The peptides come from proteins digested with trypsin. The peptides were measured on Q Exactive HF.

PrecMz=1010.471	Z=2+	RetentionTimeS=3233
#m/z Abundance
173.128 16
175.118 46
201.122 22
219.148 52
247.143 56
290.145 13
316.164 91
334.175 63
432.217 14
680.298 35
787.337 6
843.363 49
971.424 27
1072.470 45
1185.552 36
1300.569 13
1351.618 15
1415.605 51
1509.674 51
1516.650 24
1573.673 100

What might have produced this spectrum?
FVSIGTN(deam)DLTQYTM(ox)AADR
Estimated confidence: 99%
Close rivals: nothing close

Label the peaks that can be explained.
175.118: y1 | 290.145: y2 | 432.217: y4 | 680.298: y6 | 843.363: y7 | 971.424: y8 | 1072.470: y9 | 1185.552: y10 | 1300.569: y11 | 1415.605: y12 | 1516.650: y13 | 1573.673: y14 | 787.337: y14(2+) | 247.143: b2 | 334.175: b3 | 1509.674: y14-CH4SO | 316.164: b3-H2O | 219.148: a2 | 173.128: SI-CO internal | 201.122: SI internal

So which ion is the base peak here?
m/z 1573.673 is due to y14, that is, the last 14 residues (GTNDLTQYTMAADR), charge 1+.

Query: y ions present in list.
y1, y2, y4, y6, y7, y8, y9, y10, y11, y12, y13 and y14.